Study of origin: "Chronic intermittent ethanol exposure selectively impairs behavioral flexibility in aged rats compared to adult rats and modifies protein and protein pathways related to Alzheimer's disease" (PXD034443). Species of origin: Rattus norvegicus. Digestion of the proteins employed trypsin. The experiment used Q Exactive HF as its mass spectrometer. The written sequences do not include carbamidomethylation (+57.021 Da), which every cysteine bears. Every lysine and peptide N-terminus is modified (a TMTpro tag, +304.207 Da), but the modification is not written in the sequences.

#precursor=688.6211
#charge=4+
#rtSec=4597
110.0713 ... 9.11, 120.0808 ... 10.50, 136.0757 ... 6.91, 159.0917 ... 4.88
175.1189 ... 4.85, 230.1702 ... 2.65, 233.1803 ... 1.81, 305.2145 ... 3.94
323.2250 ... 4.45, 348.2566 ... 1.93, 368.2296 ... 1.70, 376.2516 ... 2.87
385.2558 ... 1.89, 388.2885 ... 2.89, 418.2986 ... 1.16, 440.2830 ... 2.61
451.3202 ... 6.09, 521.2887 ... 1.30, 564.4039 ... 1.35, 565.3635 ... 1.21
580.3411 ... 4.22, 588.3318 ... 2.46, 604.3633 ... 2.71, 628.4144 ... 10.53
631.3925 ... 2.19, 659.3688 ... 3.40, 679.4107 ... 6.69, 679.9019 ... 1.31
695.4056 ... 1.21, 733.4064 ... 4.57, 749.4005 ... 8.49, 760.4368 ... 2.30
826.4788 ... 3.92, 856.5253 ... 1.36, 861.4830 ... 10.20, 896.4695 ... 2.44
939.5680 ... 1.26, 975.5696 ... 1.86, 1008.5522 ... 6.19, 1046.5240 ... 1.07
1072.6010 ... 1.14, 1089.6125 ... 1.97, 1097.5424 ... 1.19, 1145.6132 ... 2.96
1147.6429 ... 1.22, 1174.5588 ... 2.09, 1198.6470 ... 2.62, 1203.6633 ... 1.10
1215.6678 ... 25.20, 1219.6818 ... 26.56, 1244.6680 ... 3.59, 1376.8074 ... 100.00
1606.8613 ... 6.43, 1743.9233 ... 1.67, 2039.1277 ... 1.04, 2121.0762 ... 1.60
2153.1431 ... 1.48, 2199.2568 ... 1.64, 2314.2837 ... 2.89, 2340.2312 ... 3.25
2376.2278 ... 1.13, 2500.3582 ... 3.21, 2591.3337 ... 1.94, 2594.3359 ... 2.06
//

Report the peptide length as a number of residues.
Residues: 17.

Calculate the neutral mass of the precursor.
2750.455 Da, where the mass equals 4 times (m/z − 1.00728).

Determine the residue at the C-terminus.
It is arginine (R).

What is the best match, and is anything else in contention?
ALDEYYDKHFTEFVPLR
Certainty: 99%
Other candidates: none

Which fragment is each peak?
175.1189: y1, 385.2558: y3, 631.3925: y5, 760.4368: y6, 861.4830: y7, 1008.5522: y8, 1145.6132: y9, 2376.2278: y16, 376.2516: b1, 604.3633: b3, 733.4064: b4, 896.4695: b5, 1174.5588: b7, 1606.8613: b8, 1743.9233: b9, 2121.0762: b12, 368.2296: y3-NH3, 348.2566: a1, 110.0713: immonium H, 120.0808: immonium F, 136.0757: immonium Y, 305.2145: tag ion

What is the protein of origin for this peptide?
V-type proton ATPase catalytic subunit A (Atp6v1a, A0A1W2Q641), residues 506 to 522.

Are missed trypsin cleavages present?
The peptide has 1, after K8.

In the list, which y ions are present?
y1, y3, y5, y6, y7, y8, y9 and y16.